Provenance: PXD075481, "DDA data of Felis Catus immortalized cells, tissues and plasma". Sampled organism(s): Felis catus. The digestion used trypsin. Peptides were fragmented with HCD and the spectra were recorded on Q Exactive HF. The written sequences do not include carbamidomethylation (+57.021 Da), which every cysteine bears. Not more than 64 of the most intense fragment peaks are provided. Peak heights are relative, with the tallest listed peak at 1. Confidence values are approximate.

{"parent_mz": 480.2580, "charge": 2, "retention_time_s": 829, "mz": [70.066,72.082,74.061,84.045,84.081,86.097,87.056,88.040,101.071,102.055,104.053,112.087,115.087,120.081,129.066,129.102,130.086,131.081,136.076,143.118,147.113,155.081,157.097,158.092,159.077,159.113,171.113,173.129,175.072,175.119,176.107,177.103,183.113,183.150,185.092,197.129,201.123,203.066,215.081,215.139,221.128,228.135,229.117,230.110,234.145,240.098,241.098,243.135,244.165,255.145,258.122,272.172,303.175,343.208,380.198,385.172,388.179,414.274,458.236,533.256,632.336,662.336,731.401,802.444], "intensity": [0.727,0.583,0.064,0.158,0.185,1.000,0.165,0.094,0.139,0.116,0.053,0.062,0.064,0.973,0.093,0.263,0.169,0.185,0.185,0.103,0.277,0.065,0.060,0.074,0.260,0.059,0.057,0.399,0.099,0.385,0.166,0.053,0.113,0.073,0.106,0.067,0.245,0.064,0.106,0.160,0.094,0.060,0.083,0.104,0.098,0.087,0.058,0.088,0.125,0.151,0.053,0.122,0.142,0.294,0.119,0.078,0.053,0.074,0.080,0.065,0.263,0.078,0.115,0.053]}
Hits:
1) SIPSAEVEK (prob. 85%)
PTMs: none
Monoisotopic mass: 958.4971 Da
Precursor error: +4.5 ppm
Share of listed intensity explained: 42%
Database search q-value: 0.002
Source protein: Sacsin molecular chaperone (SACS, A0ABI7Y299)
Position in protein: 3442-3450
Taxon: Felis catus
Observed mass: 958.501 Da
Matched peaks:
y1 +K: 147.113
y6: 662.336
y7²⁺ +P: 380.198
b2 +SI: 201.123
y1-H2O: 129.102
y1-NH3: 130.086
b2-H2O: 183.113
a2: 173.129
internal PSAE: 385.172
Imm-P: 70.066
Imm-V: 72.082
Imm-E-H2O: 84.045
Imm-K-NH3: 84.081
Imm-L/I: 86.097
Imm-E: 102.055